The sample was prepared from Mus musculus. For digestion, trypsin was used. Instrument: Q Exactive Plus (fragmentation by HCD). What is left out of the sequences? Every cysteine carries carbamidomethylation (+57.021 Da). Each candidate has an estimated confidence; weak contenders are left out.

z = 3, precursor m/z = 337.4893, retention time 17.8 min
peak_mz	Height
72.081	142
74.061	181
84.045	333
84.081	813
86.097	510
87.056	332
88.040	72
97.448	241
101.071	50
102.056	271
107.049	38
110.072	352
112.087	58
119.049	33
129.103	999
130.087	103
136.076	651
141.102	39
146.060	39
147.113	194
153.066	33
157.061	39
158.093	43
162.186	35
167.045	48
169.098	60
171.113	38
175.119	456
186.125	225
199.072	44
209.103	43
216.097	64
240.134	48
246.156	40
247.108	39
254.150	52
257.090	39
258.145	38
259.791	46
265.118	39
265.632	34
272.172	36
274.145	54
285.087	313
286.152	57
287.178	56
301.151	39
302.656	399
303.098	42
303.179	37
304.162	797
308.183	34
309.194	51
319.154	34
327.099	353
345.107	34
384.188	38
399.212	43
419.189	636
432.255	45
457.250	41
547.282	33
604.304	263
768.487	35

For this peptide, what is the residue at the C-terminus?
R = arginine.

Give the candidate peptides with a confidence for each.
NEYGKDER (prob. 99%)

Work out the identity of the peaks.
84.081 = Imm-K-NH3; 304.162 = y2; 136.076 = Imm-Y; 419.189 = y3; 175.119 = y1; 302.656 = y5++; 84.045 = Imm-E-H2O; 87.056 = a1; 102.056 = Imm-E; 604.304 = y5; 88.040 = Imm-D; 216.097 = a2; 112.087 = Imm-R-NH3; 286.152 = y2-H2O; 274.145 = y4++; 158.093 = y1-NH3; 301.151 = int GKD; 384.188 = y6++; 265.632 = y4-NH3++; 547.282 = y4

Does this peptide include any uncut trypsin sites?
Yes; the enzyme missed 1, after K5.

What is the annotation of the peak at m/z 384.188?
The ion at m/z 384.188 is y6++, corresponding to the last 6 residues (YGKDER), charge 2+.

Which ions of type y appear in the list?
y1, y2, y3, y4, y5 and y6.